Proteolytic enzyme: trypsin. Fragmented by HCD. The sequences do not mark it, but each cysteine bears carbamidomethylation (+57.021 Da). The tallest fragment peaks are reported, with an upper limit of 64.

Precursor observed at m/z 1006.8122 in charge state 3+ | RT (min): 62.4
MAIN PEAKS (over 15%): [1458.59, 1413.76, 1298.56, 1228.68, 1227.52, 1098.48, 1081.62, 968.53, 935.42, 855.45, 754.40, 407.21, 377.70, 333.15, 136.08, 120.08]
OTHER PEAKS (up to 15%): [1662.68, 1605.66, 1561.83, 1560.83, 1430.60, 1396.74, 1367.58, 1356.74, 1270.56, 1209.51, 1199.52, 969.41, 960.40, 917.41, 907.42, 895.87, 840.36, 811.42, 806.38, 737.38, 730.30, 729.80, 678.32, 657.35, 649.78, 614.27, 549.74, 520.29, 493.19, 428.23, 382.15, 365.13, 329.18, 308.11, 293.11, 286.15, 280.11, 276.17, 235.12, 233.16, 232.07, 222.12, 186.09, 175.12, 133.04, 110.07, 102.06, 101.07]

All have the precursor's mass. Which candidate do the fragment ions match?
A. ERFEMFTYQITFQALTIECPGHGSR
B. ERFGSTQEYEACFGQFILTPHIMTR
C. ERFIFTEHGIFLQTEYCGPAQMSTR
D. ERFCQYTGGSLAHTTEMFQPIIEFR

B
b and y ions matched in the spectrum: 3 for A, 32 for B, 3 for C and 2 for D.

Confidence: 99%
Labelled peaks: 754.40 [y6]; 968.53 [y8]; 855.45 [y7]; 1081.62 [y9]; 1228.68 [y10]; 120.08 [imm(F)]; 935.42 [b8]; 1298.56 [b11]; 1227.52 [b10]; 377.70 [y6(2+)]; 1098.48 [b9]; 1413.76 [y12]; 1458.59 [b12]; 136.08 [imm(Y)]; 407.21 [y3]; 333.15 [int FGQ]; 520.29 [y4]; 806.38 [b7]; 133.04 [imm(C(cam))]; 329.18 [y5(2+)]; 235.12 [int PH]; 657.35 [y5]; 969.41 [b16(2+)]; 614.27 [b10(2+)]; 175.12 [y1]; 895.87 [b15(2+)]; 293.11 [int EY]; 280.11 [int CF-CO]; 101.07 [imm(Q)]; 493.19 [int CFGQ]; 1662.68 [b14]; 186.09 [int GQ]; 649.78 [b11(2+)]; 308.11 [int CF]; 1430.60 [a12]; 1605.66 [b13]; 1561.83 [y13 isotope]; 1270.56 [a11]; 1356.74 [y11]; 276.17 [y2]; 549.74 [b9(2+)]; 428.23 [y7(2+)]; 678.32 [b6]; 737.38 [y6-NH3]; 730.30 [b12(2+) isotope]; 110.07 [imm(H)]; 1199.52 [a10]; 365.13 [int CFG]; 729.80 [b12(2+)]; 286.15 [b2]; 907.42 [a8]; 232.07 [int AC]; 1396.74 [y12-NH3]; 917.41 [b8-H2O]; 102.06 [a1]; 1209.51 [b10-H2O]; 1560.83 [y13]; 960.40 [b16-H2O(2+)]